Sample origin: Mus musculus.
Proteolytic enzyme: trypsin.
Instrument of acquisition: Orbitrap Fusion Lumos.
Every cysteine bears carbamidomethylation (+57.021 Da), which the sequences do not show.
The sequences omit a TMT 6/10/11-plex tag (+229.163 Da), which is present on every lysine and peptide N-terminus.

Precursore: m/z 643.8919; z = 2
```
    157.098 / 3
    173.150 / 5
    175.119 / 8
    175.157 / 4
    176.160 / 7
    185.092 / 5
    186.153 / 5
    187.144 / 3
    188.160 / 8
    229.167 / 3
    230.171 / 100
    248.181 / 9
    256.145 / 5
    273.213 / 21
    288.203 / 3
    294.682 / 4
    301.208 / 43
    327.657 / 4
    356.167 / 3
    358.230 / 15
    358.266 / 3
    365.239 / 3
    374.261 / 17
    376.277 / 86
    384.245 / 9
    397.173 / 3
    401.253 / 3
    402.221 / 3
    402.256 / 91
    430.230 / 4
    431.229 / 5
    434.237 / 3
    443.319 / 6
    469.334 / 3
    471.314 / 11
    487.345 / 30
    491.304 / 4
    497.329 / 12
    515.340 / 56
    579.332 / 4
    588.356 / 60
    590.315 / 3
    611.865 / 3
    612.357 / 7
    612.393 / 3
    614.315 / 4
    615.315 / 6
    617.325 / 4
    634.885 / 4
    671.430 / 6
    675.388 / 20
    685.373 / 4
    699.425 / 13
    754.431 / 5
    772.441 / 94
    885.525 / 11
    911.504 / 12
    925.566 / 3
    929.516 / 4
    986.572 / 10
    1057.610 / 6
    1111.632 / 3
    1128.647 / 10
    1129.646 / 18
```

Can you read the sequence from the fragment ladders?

The precursor, m/z 643.8919 with charge state 2+, has neutral mass 1285.769 Da.

We read the y series from the C-terminus, starting from water plus a proton (19.018):
y1 376.277: +357.259 = K(+229.16)
y2 491.304: +115.027 = D
y3 588.356: +97.052 = P
y4 675.388: +87.032 = S
y5 772.441: +97.053 = P
y6 885.525: +113.084 = L/I
y7 986.572: +101.047 = T
Last y -> MH+ (whole peptide): 300.20 = A with the terminal +229.16

b series, read from the N-terminus, beginning at a proton (1.007):
b1 301.208: +300.201 = A with the terminal +229.16
b2 402.256: +101.048 = T
b3 515.340: +113.084 = L/I
b4 612.393: +97.053 = P
b5 699.425: +87.032 = S
b7 911.504: +212.079 = a gap that could be D + P
The last b ion falls 357.26 short of MH+ minus water, which corresponds to K(+229.16)

The match is the peptide ATLPSPDK. Its calculated mass is 1285.765 Da. Caveat: nothing in these steps tells L from I.

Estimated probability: 99%
Peak annotations:
intact tag	230.171
y5	772.441
b2	402.256
y1	376.277
y3	588.356
b3	515.340
b1	301.208
a3	487.345
a1	273.213
y4	675.388
a2	374.261
b5	699.425
b7	911.504
b3-H2O	497.329
y6	885.525
y7	986.572
b2-H2O	384.245
a5	671.430
internal PS	185.092
y5-H2O	754.431
y2	491.304
parent-H2O²⁺	634.885
internal PSPD	397.173
b4	612.393
y1-H2O	358.266
internal PS-CO	157.098